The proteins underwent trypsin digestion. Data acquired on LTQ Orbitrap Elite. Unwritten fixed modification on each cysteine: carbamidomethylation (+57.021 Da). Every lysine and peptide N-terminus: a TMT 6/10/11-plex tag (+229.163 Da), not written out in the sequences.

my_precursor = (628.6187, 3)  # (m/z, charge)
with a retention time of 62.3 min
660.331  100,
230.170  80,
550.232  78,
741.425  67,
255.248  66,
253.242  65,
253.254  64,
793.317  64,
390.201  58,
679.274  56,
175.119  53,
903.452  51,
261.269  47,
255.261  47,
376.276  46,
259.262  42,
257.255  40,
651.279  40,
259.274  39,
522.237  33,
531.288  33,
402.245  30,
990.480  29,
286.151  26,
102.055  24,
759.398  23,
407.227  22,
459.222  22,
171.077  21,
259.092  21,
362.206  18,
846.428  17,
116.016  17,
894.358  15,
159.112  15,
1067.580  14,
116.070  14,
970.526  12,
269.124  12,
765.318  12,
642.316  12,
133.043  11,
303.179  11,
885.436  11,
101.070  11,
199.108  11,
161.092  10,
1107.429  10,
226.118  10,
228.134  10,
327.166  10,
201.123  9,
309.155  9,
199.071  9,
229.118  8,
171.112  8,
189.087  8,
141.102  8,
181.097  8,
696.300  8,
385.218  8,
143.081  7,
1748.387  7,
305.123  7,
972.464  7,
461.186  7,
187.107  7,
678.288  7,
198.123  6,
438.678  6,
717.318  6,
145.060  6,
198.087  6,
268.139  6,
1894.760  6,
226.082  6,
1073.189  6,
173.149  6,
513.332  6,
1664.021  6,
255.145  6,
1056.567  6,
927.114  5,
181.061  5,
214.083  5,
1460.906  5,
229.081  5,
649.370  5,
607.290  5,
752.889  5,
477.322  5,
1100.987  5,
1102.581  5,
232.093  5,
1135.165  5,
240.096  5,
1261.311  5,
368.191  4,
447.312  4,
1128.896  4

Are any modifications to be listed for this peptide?
No, none to report.

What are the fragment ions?
175.119 y1 +R; 303.179 y2 +Q; 402.245 y3 +V; 531.288 y4 +E; 660.331 y5 +E; 759.398 y6 +V; 846.428 y7 +S; 903.452 y8 +G; 990.480 y9 +S; 390.201 b1 +C; 550.232 b2 +C; 679.274 b3 +E; 793.317 b4 +N; 894.358 b5 +T; 286.151 y2-17; 385.218 y3-17; 642.316 y5-18; 885.436 y8-18; 1107.429 b8-18; 362.206 a1; 522.237 a2; 651.279 a3; 765.318 a4; 145.060 int SG; 159.112 int SV-28; 161.092 int TS-28; 171.077 int TS-18; 187.107 int SV; 189.087 int TS; 201.123 int VE-28; 214.083 int SGS-18; 228.134 int VQ; 229.118 int VE; 232.093 int SGS; 259.092 int EE; 101.070 imm Q; 102.055 imm E; 133.043 imm C(cam); 230.170 tag ion

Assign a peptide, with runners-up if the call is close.
CCENTSGSVEEVQR
How sure: 0.99